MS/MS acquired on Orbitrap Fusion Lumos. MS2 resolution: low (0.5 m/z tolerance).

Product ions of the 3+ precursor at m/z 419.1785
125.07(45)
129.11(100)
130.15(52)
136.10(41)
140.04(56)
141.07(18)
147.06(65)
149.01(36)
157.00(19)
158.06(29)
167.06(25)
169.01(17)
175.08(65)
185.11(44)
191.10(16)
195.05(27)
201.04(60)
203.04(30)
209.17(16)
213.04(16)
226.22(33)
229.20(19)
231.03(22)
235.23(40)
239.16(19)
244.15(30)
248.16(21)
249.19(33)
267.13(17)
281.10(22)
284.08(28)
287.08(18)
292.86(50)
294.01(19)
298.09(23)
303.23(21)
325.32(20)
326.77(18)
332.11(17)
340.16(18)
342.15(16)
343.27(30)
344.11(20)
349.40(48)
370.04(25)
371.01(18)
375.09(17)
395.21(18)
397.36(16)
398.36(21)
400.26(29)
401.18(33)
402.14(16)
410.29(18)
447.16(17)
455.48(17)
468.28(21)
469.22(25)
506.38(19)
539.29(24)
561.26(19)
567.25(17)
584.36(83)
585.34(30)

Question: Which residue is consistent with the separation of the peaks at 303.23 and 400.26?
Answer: Gap: 97.03 | Match: proline (P) | Residue mass: 97.05

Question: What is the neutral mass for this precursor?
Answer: 1254.514 Da, where the mass equals 3 times (m/z − 1.00728).

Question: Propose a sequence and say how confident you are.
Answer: ETDDIDS[+79.9663]PKR, probability 0.99

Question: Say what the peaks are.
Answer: [(175.08, "y1"), (400.26, "y3"), (469.22, "y4-H3PO4"), (231.03, "b2"), (303.23, "y2"), (398.36, "y6++"), (567.25, "y4"), (213.04, "b2-H2O")]

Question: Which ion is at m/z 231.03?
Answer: The identity of the m/z 231.03 peak is b2: the first 2 residues (ET), charge 1+.